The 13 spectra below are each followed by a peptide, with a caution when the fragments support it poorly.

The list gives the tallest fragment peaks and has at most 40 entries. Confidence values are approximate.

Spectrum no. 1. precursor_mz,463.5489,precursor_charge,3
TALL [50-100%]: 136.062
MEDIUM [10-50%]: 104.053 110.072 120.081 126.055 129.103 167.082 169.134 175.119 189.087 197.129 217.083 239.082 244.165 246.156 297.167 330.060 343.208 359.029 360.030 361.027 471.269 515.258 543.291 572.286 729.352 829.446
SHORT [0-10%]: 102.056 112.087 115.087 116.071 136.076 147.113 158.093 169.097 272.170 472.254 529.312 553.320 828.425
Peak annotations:
| m/z | ion |
|---|---|
| 175.119 | y1 |
| 246.156 | y2 |
| 343.208 | y3 |
| 471.269 | y5 |
| 158.093 | y1-NH3 |
| 297.167 | b3-H3PO4 |
| 572.286 | b6-H3PO4 |
| 112.087 | imm R-NH3 |
| 120.081 | imm F |
Peptide: RGT[+79.9663]STSFTGAPAR (very low); alternatively RGTSTS[+79.9663]FTGAPAR (very low); alternatively RGTSTSFT[+79.9663]GAPAR (very low); alternatively RGTS[+79.9663]TSFTGAPAR (very low)
The doubt is over which residue is modified.

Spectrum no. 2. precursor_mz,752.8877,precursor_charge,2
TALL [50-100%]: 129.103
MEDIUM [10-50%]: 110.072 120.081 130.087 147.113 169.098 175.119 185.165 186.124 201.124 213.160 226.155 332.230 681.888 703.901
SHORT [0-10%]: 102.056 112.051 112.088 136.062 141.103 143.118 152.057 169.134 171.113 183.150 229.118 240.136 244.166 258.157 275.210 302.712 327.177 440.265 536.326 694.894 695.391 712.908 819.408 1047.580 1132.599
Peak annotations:
| m/z | ion |
|---|---|
| 147.113 | y1 |
| 275.210 | y2 |
| 332.230 | y3 |
| 536.326 | y5 |
| 258.157 | b2 |
| 129.103 | y1-H2O |
| 130.087 | y1-NH3 |
| 327.177 | b3-H3PO4 |
| 440.265 | b4-H3PO4 |
| 1132.599 | b11-H3PO4 |
| 703.901 | prec-H3PO4++ |
| 112.088 | imm R-NH3 |
| 120.081 | imm F |
Peptide: RTS[+79.9663]IFGNLGFGKK (high); alternatively RT[+79.9663]SIFGNLGFGKK (very low)
The doubt is over which residue is modified.
Modified residues: phosphorylation on S3
Elemental formula: C65H106N19O20P
Mass error: +0.6 ppm

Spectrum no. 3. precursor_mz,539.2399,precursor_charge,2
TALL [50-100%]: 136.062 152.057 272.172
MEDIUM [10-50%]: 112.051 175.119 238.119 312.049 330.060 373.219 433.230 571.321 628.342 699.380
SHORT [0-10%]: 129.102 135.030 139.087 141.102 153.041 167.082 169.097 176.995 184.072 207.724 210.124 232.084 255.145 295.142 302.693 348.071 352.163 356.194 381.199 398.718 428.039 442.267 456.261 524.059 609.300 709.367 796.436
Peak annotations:
| m/z | ion |
|---|---|
| 175.119 | y1 |
| 272.172 | y2 |
| 456.261 | y4 |
| 796.436 | y7 |
| 398.718 | y7++ |
| 255.145 | y2-NH3 |
| 433.230 | y8-H3PO4++ |
| 184.072 | b2-H3PO4 |
Peptide: NS[+79.9663]KDPSPPR (very high)
Modified residues: phosphorylation on S2
Elemental formula: C41H69N14O18P
Mass error: +0.1 ppm

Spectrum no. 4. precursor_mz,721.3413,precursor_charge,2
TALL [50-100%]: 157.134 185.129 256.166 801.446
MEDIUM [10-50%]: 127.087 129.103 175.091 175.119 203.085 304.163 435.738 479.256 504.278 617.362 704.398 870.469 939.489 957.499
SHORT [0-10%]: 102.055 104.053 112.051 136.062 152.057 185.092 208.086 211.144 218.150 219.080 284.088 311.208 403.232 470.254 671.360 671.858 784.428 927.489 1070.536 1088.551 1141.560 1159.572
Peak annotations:
| m/z | ion |
|---|---|
| 175.119 | y1 |
| 304.163 | y2 |
| 403.232 | y3 |
| 504.278 | y4 |
| 617.362 | y5 |
| 704.398 | y6 |
| 801.446 | y7 |
| 185.129 | b2 |
| 256.166 | b3 |
| 784.428 | y7-NH3 |
| 870.469 | y8-H3PO4 |
| 435.738 | y8-H3PO4++ |
| 957.499 | y9-H3PO4 |
| 479.256 | y9-H3PO4++ |
| 1088.551 | y10-H3PO4 |
| 1159.572 | y11-H3PO4 |
| 157.134 | a2 |
| 175.091 | int(AM-CO) |
| 185.092 | int(PS) |
| 203.085 | int(AM) |
| 219.080 | int(MS) |
| 102.055 | imm E |
| 104.053 | imm M |
Peptide: ALAMSS[+79.9663]PSLTVER (very high)
Modified residues: phosphorylation on S6
Elemental formula: C57H101N16O23PS
Mass error: -0.2 ppm

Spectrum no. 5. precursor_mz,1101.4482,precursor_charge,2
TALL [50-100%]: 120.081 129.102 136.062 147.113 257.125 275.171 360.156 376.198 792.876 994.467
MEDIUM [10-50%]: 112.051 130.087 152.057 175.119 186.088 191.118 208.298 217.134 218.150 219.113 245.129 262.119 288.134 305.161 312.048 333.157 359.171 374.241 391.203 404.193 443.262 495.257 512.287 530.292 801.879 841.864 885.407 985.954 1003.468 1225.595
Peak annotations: nothing assigned
Peptide: not identified

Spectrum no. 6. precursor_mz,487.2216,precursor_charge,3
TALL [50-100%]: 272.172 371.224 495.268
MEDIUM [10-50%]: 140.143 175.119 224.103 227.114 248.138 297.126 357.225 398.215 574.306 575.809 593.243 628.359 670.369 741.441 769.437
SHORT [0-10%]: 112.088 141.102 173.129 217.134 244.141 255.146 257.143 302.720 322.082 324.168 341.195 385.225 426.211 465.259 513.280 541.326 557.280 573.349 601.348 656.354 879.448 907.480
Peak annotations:
| m/z | ion |
|---|---|
| 175.119 | y1 |
| 272.172 | y2 |
| 593.243 | y5 |
| 297.126 | y5++ |
| 357.225 | b3 |
| 601.348 | b5 |
| 255.146 | y2-NH3 |
| 341.195 | y3-H3PO4 |
| 398.215 | y4-H3PO4 |
| 495.268 | y5-H3PO4 |
| 248.138 | y5-H3PO4++ |
| 670.369 | b6-H3PO4 |
| 769.437 | b7-H3PO4 |
| 385.225 | b7-H3PO4++ |
| 173.129 | a2 |
| 573.349 | a5 |
| 244.141 | int(SR) |
| 322.082 | int(PGS[+79.9663]) |
| 112.088 | imm R-NH3 |
Peptide: ISRPFS[+79.9663]VPGS[+79.9663]PR (very high)
Modified residues: phosphorylation on S6 and phosphorylation on S10
Elemental formula: C58H96N18O22P2
Mass error: +0.5 ppm

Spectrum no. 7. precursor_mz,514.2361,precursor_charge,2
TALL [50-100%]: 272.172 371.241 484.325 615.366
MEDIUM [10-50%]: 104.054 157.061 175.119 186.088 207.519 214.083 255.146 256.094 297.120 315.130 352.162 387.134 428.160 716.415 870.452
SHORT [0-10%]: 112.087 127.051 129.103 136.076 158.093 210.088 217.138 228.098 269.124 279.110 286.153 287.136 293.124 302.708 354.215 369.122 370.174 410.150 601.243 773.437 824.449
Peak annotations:
| m/z | ion |
|---|---|
| 175.119 | y1 |
| 272.172 | y2 |
| 371.241 | y3 |
| 484.325 | y4 |
| 615.366 | y5 |
| 716.415 | y6 |
| 773.437 | y7 |
| 158.093 | y1-NH3 |
| 255.146 | y2-NH3 |
| 354.215 | y3-NH3 |
| 157.061 | b2-H3PO4 |
| 214.083 | b3-H3PO4 |
| 315.130 | b4-H3PO4 |
| 104.054 | imm M |
| 112.087 | imm R-NH3 |
Peptide: SS[+79.9663]GTMIVPR (moderate); alternatively S[+79.9663]SGTMIVPR (very low)
The doubt is over which residue is modified.

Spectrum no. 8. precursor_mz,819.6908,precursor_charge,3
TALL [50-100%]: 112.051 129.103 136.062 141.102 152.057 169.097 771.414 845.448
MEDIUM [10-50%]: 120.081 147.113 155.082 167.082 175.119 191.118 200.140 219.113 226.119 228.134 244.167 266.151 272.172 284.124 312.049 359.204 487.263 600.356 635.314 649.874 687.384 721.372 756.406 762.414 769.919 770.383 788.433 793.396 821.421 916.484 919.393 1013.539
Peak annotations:
| m/z | ion |
|---|---|
| 175.119 | y1 |
| 272.172 | y2 |
| 359.204 | y3 |
| 487.263 | y4 |
| 687.384 | y6 |
| 788.433 | y7 |
| 845.448 | y8 |
| 916.484 | y9 |
| 1013.539 | y10 |
| 919.393 | b8-H3PO4 |
| 226.119 | int(GPA) |
| 284.124 | int(PAD) |
Peptide: KS[+79.9663]PSQES[+79.9663]LPADSGPAGTSLQSPR (low); alternatively KSPS[+79.9663]QES[+79.9663]LPADSGPAGTSLQSPR (very low); alternatively KS[+79.9663]PS[+79.9663]QESLPADSGPAGTSLQSPR (very low); alternatively KSPSQES[+79.9663]LPADS[+79.9663]GPAGTSLQSPR (very low)
The doubt is over which residue is modified.

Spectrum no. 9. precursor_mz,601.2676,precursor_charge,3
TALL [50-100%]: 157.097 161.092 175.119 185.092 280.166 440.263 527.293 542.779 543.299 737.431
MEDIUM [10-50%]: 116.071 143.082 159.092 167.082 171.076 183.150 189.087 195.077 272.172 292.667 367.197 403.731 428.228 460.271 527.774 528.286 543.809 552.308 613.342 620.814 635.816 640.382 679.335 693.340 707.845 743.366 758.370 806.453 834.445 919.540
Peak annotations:
| m/z | ion |
|---|---|
| 175.119 | y1 |
| 189.087 | b2 |
| 428.228 | y4-H3PO4 |
| 292.667 | y5-H3PO4++ |
| 542.779 | y11-H3PO4++ |
| 635.816 | y12-H3PO4++ |
| 679.335 | y13-H3PO4++ |
| 707.845 | y14-H3PO4++ |
| 758.370 | y15-H3PO4++ |
| 171.076 | b2-H2O |
| 161.092 | a2 |
| 159.092 | imm W |
Peptide: TSTGSWGAIGSDRPSS[+79.9663]R (low); alternatively TSTGSWGAIGSDRPS[+79.9663]SR (low)
The doubt is over which residue is modified.

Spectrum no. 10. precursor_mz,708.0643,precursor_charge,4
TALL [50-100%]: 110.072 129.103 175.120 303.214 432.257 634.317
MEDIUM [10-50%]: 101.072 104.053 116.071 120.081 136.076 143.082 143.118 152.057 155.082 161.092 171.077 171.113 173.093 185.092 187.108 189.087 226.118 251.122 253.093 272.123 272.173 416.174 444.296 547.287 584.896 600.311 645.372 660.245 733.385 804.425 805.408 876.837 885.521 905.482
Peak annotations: nothing assigned
Peptide: unknown

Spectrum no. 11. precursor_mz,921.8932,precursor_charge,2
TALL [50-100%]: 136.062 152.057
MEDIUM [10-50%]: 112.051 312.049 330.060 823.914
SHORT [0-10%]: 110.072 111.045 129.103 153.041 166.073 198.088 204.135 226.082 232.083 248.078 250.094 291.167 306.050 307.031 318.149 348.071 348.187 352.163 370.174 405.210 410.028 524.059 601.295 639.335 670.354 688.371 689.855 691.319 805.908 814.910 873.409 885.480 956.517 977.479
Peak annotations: nothing assigned
Peptide: no reliable match

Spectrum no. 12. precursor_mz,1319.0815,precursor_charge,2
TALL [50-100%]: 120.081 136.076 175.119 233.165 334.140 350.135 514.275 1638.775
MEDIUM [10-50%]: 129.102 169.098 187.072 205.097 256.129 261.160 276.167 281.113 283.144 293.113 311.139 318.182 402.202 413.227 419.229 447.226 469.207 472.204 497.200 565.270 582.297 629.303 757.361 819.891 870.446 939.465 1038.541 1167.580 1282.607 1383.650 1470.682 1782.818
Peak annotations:
| m/z | ion |
|---|---|
| 175.119 | y1 |
| 276.167 | y2 |
| 413.227 | y3 |
| 514.275 | y4 |
| 629.303 | y5 |
| 870.446 | y7 |
| 261.160 | b2 |
| 318.182 | b3 |
| 447.226 | b4 |
| 757.361 | b6 |
| 939.465 | y8-H3PO4 |
| 1038.541 | y9-H3PO4 |
| 1167.580 | y10-H3PO4 |
| 1282.607 | y11-H3PO4 |
| 1383.650 | y12-H3PO4 |
| 1470.682 | y13-H3PO4 |
| 1638.775 | y15-H3PO4 |
| 819.891 | y15-H3PO4++ |
| 1782.818 | b17-H3PO4 |
| 233.165 | a2 |
| 419.229 | a4 |
| 169.098 | int(PA) |
| 187.072 | int(GE) |
| 205.097 | int(FG) |
| 256.129 | int(SPA) |
| 283.144 | int(YF-CO) |
| 293.113 | int(EY) |
| 311.139 | int(YF) |
| 334.140 | int(FGE) |
| 350.135 | int(GEY) |
| 472.204 | int(PASTD) |
| 497.200 | int(FGEY) |
| 120.081 | imm F |
| 136.076 | imm Y |
Peptide: IFGEYFGSPASTDEVS[+79.9663]LQDTHTR (very high)
Modified residues: phosphorylation on S16
Elemental formula: C112H166N29O43P
Mass error: +2.0 ppm

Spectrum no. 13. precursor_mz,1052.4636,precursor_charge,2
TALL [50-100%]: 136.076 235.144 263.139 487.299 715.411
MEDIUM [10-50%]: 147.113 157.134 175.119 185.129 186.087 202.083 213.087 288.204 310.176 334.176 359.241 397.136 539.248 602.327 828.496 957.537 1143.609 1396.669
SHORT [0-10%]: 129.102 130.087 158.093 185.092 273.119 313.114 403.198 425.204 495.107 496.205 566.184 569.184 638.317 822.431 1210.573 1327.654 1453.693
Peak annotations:
| m/z | ion |
|---|---|
| 175.119 | y1 |
| 288.204 | y2 |
| 359.241 | y3 |
| 487.299 | y5 |
| 602.327 | y6 |
| 715.411 | y7 |
| 828.496 | y8 |
| 957.537 | y9 |
| 1143.609 | y11 |
| 263.139 | b2 |
| 334.176 | b3 |
| 158.093 | y1-NH3 |
| 1327.654 | y13-H3PO4 |
| 235.144 | a2 |
| 157.134 | int(AL-CO) |
| 185.129 | int(AL) |
| 186.087 | int(AN) |
| 202.083 | int(NS) |
| 273.119 | int(ANS) |
| 136.076 | imm Y |
Peptide: YVANSGSS[+79.9663]DGEEIIDGAALR (moderate); alternatively YVANSGS[+79.9663]SDGEEIIDGAALR (very low); alternatively YVANS[+79.9663]GSSDGEEIIDGAALR (very low)
The doubt is over which residue is modified.

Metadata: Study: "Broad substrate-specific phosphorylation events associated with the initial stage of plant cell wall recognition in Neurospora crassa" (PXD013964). Sample source (organism): Neurospora crassa. Instrument: Q Exactive.